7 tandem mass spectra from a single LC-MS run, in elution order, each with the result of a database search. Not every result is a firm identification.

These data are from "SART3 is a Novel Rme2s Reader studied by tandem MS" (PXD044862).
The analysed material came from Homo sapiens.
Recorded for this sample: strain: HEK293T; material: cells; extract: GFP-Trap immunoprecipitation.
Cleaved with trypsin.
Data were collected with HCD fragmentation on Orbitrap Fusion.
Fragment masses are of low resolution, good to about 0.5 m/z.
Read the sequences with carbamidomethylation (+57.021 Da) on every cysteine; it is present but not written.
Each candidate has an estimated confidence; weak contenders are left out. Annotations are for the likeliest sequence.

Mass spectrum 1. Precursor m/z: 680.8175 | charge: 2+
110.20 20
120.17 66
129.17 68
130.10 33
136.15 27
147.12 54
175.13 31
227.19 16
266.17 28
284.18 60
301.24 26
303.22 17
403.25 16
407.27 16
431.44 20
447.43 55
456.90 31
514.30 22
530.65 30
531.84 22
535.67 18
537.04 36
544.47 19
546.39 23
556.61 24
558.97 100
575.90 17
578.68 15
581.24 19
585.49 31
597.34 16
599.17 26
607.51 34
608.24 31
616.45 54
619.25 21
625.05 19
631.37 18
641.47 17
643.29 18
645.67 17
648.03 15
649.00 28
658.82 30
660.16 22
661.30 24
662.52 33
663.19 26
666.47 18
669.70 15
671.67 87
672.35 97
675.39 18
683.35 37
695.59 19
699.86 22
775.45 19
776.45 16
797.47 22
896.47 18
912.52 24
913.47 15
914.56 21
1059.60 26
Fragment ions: imm H 110.20, imm F 120.17, y1-H2O 129.17, y1 147.12, y2-H2O 266.17, y2 284.18, b4 514.30, y4 585.49, y9++ 616.45, p-H2O++ 671.67, b8-H2O 1059.60
Peptide matches:
1. ERDLDFDWHK (likely)
2. EDRLDFDWHK (long shot)
3. ERDLFDDWHK (long shot)
Observed mass: 1359.620 Da

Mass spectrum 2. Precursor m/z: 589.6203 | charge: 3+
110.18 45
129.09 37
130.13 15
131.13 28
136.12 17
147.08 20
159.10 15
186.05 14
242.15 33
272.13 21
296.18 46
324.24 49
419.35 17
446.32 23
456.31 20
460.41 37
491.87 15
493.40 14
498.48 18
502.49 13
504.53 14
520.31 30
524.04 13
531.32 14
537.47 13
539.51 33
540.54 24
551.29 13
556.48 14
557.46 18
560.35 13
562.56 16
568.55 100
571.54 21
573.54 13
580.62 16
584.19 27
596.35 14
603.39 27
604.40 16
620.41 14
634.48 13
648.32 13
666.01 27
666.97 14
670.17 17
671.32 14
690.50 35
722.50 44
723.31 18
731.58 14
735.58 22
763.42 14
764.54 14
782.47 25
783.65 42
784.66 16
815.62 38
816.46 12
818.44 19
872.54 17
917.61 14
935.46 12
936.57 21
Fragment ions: imm H 110.18, y1-H2O 129.09, y1 147.08, imm W 159.10, a2 296.18, b2 324.24, b8++ 460.41, y8++ 493.40, y4 520.31, y10++ 557.46, b10++ 560.35, y5 648.32, y12++ 666.01, y13++ 722.50, y6 735.58, b7 782.47, y14++ 815.62
Peptide matches:
1. HWIGCGAHLSKPM[Oxidation]EK (near certain)
Precursor mass error: -0.1 ppm; Observed mass: 1765.839 Da

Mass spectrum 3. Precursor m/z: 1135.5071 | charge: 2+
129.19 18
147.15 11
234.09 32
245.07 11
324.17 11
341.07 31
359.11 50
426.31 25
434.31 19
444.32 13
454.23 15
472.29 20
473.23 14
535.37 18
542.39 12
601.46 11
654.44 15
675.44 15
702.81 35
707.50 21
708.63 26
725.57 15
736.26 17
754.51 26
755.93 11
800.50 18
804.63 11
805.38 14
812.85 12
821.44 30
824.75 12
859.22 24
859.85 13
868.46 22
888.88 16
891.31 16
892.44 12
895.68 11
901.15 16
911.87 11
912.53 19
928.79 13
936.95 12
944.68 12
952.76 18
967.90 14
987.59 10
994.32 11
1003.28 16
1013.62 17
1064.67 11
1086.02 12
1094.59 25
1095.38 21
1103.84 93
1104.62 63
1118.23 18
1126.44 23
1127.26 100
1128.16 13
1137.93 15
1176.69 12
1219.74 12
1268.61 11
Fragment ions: y1-H2O 129.19, y1 147.15, y2 234.09, b2 245.07, b3-H2O 341.07, b3 359.11, y4 434.31, a4 444.32, b4-H2O 454.23, b4 472.29, y5 535.37, b6-NH3 654.44, y7 or y13++ 736.26, y14++ 800.50, y18++ 1013.62, p-H2O++ 1126.44
Peptide matches:
1. EDNIQAKEENM[Oxidation]DTSNTSISK (near certain)
Precursor mass error: -0.9 ppm; Observed mass: 2269.000 Da

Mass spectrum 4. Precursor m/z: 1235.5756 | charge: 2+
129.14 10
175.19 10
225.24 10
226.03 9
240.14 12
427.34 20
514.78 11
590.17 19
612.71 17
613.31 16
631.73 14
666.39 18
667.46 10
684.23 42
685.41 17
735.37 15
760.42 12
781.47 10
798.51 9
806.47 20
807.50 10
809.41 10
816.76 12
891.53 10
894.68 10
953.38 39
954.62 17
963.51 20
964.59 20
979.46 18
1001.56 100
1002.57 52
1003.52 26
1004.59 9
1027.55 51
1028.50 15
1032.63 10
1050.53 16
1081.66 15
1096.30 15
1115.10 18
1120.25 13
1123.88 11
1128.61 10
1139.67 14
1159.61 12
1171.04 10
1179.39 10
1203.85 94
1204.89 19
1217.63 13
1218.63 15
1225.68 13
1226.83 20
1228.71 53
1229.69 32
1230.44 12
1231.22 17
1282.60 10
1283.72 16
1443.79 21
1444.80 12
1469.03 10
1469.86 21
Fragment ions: b2-NH3 225.24, b4 427.34, y5 590.17, b6-H2O 666.39, b6 684.23, b6 M+1 685.41, b7 781.47, y16++ 816.76, b9 953.38, y10 1027.55, y10 M+1 1028.50, b10 1081.66, y22++ 1115.10, b12-H2O or y12-H2O 1217.63, b12-NH3 1218.63, p-H2O++ 1226.83, b14 1443.79, b14 M+1 1444.80
Peptide matches:
1. LQGQKEPGDQGPAHPPGADM[Oxidation]SHSL (very likely)
Precursor mass error: +1.0 ppm; Observed mass: 2469.137 Da

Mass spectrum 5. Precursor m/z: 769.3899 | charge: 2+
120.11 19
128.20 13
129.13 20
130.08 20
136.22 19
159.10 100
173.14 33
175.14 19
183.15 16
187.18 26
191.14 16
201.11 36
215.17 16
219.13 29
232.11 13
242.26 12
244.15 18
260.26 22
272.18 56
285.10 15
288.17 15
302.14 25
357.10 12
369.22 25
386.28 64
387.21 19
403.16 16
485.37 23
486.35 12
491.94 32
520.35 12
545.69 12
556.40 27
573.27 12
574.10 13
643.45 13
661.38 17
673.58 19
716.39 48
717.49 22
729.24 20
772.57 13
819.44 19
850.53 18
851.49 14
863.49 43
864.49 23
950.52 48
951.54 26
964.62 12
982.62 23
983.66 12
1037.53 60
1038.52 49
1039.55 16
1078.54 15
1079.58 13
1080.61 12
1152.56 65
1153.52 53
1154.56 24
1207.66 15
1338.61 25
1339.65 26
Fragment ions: y1 175.14, y3 403.16, y12++ 661.38, b7 729.24, y10 1078.54, y10 M+1 1079.58
Peptide matches:
1. ESRSPDGAVHVVER (likely)
Observed mass: 1536.765 Da

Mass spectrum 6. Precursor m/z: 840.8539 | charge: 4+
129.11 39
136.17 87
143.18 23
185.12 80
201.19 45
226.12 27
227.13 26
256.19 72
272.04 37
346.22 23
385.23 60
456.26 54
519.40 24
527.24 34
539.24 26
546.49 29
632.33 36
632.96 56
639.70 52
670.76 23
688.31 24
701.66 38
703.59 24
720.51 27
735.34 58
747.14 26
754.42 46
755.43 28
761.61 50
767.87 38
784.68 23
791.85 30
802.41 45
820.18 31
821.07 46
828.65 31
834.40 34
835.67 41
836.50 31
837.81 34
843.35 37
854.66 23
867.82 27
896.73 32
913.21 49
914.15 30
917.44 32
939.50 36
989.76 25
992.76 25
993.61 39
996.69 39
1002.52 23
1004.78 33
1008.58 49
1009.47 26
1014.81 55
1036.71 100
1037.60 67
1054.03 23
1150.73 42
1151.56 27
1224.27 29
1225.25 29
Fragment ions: y1-H2O 129.11, b2 185.12, b3 256.19, b4 385.23, b5 456.26, b6 527.24, y13++ 720.51, b17++ 896.73, y17++ 913.21, y27+++ or y18++ 992.76, b19++ 1004.78, y9 1008.58, y9 M+1 1009.47, y19++ 1036.71, y21++ 1150.73, y22++ 1224.27
Peptide matches:
1. [Acetyl]-AAAEAANCIM[Oxidation]EVSCGQAESSEKPNAEDM[Oxidation]TSK (near certain)
Precursor mass error: -1.0 ppm; Observed mass: 3359.386 Da

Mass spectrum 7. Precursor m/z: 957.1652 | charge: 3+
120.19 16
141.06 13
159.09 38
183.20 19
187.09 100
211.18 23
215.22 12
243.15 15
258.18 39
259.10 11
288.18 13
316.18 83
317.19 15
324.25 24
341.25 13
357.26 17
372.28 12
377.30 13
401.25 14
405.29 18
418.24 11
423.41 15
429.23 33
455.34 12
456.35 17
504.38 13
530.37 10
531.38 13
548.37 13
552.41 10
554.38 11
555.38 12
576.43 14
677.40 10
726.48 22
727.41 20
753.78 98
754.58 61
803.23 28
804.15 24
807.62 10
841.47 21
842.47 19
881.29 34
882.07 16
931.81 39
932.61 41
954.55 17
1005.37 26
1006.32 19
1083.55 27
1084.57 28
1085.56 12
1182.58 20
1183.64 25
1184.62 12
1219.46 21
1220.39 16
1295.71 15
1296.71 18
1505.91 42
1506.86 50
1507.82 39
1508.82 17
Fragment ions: b2 258.18, b3 357.26, y12+++ 456.35, y4 504.38, b13-H2O++ 807.62, b20++ or y20-H2O++ 1183.64
Peptide matches:
1. QEVEENLNEVYRQISGVHKLQQTK (very likely)
Precursor mass error: +0.3 ppm; Observed mass: 2868.474 Da